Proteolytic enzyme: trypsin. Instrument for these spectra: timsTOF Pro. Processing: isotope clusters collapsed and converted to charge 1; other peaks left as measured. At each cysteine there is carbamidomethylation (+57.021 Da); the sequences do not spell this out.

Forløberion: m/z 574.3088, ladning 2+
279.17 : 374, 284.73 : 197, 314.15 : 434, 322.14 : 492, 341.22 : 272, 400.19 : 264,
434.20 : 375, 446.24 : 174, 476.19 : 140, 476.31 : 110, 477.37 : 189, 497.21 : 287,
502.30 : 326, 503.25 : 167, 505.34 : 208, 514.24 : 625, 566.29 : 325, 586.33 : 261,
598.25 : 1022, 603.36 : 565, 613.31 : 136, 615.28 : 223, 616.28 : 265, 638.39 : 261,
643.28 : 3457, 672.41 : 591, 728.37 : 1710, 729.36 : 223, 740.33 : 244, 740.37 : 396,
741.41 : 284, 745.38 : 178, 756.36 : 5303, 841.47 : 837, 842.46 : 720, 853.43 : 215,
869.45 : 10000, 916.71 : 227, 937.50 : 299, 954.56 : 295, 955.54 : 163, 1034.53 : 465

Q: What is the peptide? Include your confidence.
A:
* RQDNEILIF [probable]

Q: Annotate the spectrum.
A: 279.17 y2, 322.14 b5^2, 400.19 b3, 497.21 b4-NH3, 505.34 y4, 514.24 b4, 615.28 a5, 643.28 b5, 728.37 a6, 756.36 b6, 869.45 b7